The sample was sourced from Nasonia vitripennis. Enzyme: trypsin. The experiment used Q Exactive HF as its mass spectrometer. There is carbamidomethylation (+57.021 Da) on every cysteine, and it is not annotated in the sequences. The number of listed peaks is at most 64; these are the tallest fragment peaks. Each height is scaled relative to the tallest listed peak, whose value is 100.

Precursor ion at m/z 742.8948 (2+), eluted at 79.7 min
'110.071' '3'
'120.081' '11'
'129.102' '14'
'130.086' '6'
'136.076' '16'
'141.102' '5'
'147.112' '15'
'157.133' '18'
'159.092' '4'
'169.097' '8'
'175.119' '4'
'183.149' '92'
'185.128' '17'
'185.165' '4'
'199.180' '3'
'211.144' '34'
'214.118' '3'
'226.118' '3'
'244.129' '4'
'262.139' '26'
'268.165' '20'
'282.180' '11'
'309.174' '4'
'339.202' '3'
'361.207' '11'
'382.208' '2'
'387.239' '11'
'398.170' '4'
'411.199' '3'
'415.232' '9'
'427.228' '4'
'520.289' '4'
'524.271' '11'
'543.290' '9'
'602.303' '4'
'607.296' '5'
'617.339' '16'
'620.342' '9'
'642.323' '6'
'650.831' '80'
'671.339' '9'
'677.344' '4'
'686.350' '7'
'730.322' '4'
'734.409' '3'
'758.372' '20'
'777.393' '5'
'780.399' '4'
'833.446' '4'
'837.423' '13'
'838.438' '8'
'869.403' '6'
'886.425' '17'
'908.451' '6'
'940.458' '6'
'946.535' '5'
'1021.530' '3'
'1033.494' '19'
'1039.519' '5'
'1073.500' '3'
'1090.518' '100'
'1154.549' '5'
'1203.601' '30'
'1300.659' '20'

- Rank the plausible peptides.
  IAPLGFQSFYVDK
Estimated probability: 99%

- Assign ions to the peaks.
  147.112 = y1 +K | 262.139 = y2 +D | 361.207 = y3 +V | 524.271 = y4 +Y | 671.339 = y5 +F | 758.372 = y6 +S | 886.425 = y7 +Q | 1033.494 = y8 +F | 1090.518 = y9 +G | 1203.601 = y10 +L | 602.303 = y10++ | 1300.659 = y11 +P | 650.831 = y11++ | 686.350 = y12++ +A | 185.128 = b2 +IA | 282.180 = b3 +P | 129.102 = y1-H2O | 130.086 = y1-NH3 | 244.129 = y2-H2O | 869.403 = y7-NH3 | 1073.500 = y9-NH3 | 642.323 = y11-NH3++ | 677.344 = y12-H2O++ | 157.133 = a2 | 141.102 = internal-AP-CO | 169.097 = internal-AP | 183.149 = internal-PL-CO | 211.144 = internal-PL | 268.165 = internal-PLG | 339.202 = internal-APLG | 398.170 = internal-SFY | 415.232 = internal-PLGF | 543.290 = internal-PLGFQ | 120.081 = F immonium | 136.076 = Y immonium

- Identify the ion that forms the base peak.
  m/z: 1090.518 | Ion: y9 | Description: the last 9 residues (GFQSFYVDK), charge 1+

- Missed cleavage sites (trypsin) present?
  Missed sites: 0.

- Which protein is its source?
  Alpha-mannosidase (A0A7M7GHV9), residues 560 to 572 (other genes whose proteins hold it: 1).